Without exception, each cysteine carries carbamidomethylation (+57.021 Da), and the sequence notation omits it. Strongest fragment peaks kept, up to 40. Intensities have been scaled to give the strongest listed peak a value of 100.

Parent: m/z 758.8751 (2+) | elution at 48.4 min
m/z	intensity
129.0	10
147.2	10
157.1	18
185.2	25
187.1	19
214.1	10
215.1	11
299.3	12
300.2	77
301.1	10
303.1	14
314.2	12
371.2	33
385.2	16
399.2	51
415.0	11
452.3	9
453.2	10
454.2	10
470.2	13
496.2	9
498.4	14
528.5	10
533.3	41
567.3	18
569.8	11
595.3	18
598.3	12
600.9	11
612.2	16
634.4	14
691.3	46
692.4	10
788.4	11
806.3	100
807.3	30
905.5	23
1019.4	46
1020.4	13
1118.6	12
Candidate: ALDVVNVN(deam)GTPTCR
Conf.: high, 98%
Mods: deamidation on N8 | Elemental formula: C62H105N19O23S | Mass error: +0.3 ppm | Backbone bonds with an ion: 9 of 13 | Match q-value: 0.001 | Residues the ladder does not order: A1-L2, P11-R14
Marked peaks:
157.1,a2 or y1-H2O
185.2,b2
300.2,b3
371.2,a4
399.2,b4
453.2,y8++
498.4,b5
533.3,y4
595.3,b6-NH3
612.2,b6
634.4,y5
691.3,y6
692.4,y6 iso1
788.4,y7-H2O
806.3,y7
807.3,y7 iso1
905.5,y8
1019.4,y9
1020.4,y9 iso1
1118.6,y10

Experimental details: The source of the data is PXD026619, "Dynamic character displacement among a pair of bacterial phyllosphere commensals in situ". The study covers Rhizobium sp. Leaf68 and Sphingomonas sp. Leaf257. Cell pellets lysed in urea with sonication, reduced, alkylated, trypsin digested, C18 desalted; analysed by nanoUPLC on Orbitrap Fusion Tribrid, 3% ACN/0.1% FA resolubilization. Protein digestion was performed with trypsin. Mass spectrometer: Orbitrap Fusion. Fragmentation method: HCD. Fragment masses are of low resolution, good to about 0.5 m/z.